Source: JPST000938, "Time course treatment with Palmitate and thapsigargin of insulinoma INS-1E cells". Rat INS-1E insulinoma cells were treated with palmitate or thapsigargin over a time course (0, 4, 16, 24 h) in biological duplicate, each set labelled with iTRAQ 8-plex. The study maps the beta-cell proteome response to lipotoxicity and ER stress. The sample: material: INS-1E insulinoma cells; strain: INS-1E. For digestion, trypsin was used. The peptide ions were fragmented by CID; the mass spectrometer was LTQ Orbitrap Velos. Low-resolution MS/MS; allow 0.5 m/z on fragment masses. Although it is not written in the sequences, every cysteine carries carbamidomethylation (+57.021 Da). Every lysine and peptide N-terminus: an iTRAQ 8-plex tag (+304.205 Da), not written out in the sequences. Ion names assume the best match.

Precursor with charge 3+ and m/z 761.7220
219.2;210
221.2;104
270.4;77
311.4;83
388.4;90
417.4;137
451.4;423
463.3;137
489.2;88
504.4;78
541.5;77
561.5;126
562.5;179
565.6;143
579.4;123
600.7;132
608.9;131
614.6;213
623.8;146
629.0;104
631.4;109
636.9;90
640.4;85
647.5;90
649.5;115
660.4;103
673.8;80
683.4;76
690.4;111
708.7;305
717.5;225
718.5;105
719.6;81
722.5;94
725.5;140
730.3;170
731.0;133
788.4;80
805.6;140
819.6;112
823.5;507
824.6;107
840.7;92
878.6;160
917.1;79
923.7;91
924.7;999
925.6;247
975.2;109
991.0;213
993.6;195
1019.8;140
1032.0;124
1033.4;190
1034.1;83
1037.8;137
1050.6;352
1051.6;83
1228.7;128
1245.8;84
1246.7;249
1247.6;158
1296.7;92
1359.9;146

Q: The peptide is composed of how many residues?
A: Residues: 16.

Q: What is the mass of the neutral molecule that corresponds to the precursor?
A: 2282.144 Da, calculated as (m/z − 1.00728) × 3.

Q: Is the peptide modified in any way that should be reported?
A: No.

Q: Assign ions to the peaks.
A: 924.7 [y5]; 823.5 [y4]; 451.4 [y1]; 1050.6 [b8]; 708.7 [y3]; 1246.7 [b10]; 925.6 [y5 M+1]; 993.6 [b7]; 562.5 [y2-NH3]; 878.6 [b6]; 1247.6 [b10 M+1]; 1359.9 [b11]; 565.6 [b9-H2O²⁺]; 1019.8 [y6-H2O]; 1037.8 [y6]; 731.0 [b12²⁺]; 1228.7 [b10-H2O]; 561.5 [y2-H2O]; 579.4 [y2]; 649.5 [b4]; 824.6 [y4 M+1]; 1051.6 [b8 M+1]; 788.4 [b13²⁺]; 917.1 [b15²⁺]

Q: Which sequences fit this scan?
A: SAGEDNDGPVLTDEQK
P(correct): 99%

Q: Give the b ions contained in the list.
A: b4, b6, b7, b8, b10, b11, b12, b13 and b15.

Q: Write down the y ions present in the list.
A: y1, y2, y3, y4, y5 and y6.